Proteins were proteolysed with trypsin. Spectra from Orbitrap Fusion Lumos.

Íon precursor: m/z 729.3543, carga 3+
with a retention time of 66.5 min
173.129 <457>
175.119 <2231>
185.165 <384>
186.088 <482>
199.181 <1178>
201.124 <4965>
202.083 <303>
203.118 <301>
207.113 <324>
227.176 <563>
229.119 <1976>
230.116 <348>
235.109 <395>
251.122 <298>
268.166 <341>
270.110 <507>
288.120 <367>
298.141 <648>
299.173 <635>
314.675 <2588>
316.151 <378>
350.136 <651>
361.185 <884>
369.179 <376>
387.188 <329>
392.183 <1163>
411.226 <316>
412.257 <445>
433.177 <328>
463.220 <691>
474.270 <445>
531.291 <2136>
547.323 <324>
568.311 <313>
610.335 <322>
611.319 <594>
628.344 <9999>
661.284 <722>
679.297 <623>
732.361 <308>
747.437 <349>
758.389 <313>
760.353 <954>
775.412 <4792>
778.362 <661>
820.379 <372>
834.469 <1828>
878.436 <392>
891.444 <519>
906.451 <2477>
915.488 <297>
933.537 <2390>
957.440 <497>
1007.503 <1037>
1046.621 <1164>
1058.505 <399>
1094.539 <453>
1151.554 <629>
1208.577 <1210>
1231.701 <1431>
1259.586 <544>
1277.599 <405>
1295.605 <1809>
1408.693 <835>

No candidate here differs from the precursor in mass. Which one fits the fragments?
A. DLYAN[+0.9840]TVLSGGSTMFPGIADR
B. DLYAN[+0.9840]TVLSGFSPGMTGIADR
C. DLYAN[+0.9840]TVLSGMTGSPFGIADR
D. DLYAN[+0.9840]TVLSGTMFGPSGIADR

(A)
Matched b and y fragment ions: 20 for A, 14 for B, 15 for C and 14 for D.

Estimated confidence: confident, 98%
Ion assignments: y6 = 628.344; a2 = 201.124; y7 = 775.412; y6^2 = 314.675; y8 = 906.451; y1 = 175.119; y5 = 531.291; b2 = 229.119; y13 = 1295.605; y12 = 1208.577; b3 = 392.183; y9 = 1007.503; b7-H2O = 760.353; y3 = 361.185; y14 = 1408.693; b6-H2O = 661.284; b4 = 463.220; b7 = 778.362; YAN[+0.9840] internal = 350.136; N[+0.9840]TV-H2O internal = 298.141; y11 = 1151.554; b6 = 679.297; y6-NH3 = 611.319; b8 = 891.444; AN[+0.9840]T-H2O internal = 270.110; y10 = 1094.539; y4 = 474.270; y13-H2O = 1277.599; YA internal = 235.109; N[+0.9840]TV internal = 316.151; AN[+0.9840]T internal = 288.120; PGI internal = 268.166; AN[+0.9840]TV internal = 387.188; YA-CO internal = 207.113; y6-H2O = 610.335; y7-NH3 = 758.389; SGG internal = 202.083